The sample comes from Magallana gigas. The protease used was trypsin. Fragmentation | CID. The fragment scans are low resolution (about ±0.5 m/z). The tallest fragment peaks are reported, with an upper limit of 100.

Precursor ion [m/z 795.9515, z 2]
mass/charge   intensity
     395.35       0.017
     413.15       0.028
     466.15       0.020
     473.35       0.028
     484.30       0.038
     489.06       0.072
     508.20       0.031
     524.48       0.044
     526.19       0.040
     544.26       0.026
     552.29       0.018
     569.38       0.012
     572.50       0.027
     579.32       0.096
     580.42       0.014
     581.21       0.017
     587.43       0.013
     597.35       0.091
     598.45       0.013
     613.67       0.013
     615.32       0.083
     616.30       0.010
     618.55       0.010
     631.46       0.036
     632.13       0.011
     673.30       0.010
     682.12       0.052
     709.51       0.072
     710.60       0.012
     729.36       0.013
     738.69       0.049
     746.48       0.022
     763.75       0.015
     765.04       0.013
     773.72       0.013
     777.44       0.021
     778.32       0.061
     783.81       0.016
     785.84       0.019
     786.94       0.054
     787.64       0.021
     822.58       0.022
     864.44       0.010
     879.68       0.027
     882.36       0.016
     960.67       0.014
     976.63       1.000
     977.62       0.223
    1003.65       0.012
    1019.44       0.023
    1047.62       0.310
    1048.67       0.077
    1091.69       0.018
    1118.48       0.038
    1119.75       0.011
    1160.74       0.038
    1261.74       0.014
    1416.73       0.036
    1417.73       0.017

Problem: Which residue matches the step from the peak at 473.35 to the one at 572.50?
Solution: Peak-to-peak difference 99.15; matches valine (V), residue mass 99.07.

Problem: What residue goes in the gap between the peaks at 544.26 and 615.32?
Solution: A gap of 71.06 fits alanine (A), residue mass 71.04.

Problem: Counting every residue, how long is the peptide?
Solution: The peptide is 15 residues long.

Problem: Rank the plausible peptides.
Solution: DLTTLAPGLHVQAVR - 0.99

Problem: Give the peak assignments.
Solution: b4-H2O+ 413.15, y4+ 473.35, y9++ 489.06, y10++ 524.48, b5-H2O+ 526.19, b5+ 544.26, y5+ 572.50, b6-H2O+ 597.35, b6-H2O+ M+1 598.45, b6+ 615.32, b6+ M+1 616.30, y12++ 631.46, y13++ 682.12, y6+ 709.51, y6+ M+1 710.60, y14++ 738.69, p-H2O++ 786.94, y7+ 822.58, y8+ 879.68, y9+ 976.63, y9+ M+1 977.62, b10+ 1019.44, y10+ 1047.62, y10+ M+1 1048.67, b11+ 1118.48, y11+ 1160.74, b14+ 1416.73, b14+ M+1 1417.73

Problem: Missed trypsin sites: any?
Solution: No.

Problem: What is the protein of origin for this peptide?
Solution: Band 7 domain-containing protein (A0A8W8J6N8), residues 156 to 170.

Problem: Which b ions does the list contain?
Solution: b5, b6, b10, b11 and b14.

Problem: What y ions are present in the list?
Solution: y4, y5, y6, y7, y8, y9, y10, y11, y12, y13 and y14.